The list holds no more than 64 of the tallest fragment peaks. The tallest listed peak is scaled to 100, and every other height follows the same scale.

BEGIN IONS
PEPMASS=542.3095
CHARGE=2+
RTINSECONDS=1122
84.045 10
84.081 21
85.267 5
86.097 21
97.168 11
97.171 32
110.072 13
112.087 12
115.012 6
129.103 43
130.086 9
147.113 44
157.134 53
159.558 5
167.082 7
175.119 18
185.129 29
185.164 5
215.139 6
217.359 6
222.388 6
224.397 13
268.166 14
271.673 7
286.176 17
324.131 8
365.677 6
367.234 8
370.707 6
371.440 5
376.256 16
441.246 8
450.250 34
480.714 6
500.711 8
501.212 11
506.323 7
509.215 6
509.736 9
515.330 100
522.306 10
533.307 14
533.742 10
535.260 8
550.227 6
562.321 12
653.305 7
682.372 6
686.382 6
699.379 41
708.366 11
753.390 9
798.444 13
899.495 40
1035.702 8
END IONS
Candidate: AITVHADTKK
Confidence in the match: very strong
Mods: none
Intensity explained: 57%
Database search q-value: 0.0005
Taxon: Drosophila melanogaster
Measured neutral mass: 1082.604 Da
What each peak is: 84.081 = immonium K-NH3 | 86.097 = immonium L/I | 110.072 = immonium H | 129.103 = y_1-H2O | 130.086 = y_1-NH3 | 147.113 = y_1 | 157.134 = a_2 | 185.129 = b_2 | 215.139 = internal IT | 268.166 = b_3-H2O | 286.176 = b_3 | 324.131 = internal HAD | 367.234 = b_4-H2O | 376.256 = y_3 | 441.246 = y_8-H2O++ | 450.250 = y_8++ | 522.306 = b_5 | 533.307 = p-H2O++ | 562.321 = y_5 | 699.379 = y_6 | 708.366 = b_7 | 798.444 = y_7 | 899.495 = y_8

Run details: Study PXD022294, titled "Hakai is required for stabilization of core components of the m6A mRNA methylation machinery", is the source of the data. Organism: Drosophila melanogaster. Enzymatic digestion was performed using trypsin. Setup: Q Exactive Plus, HCD.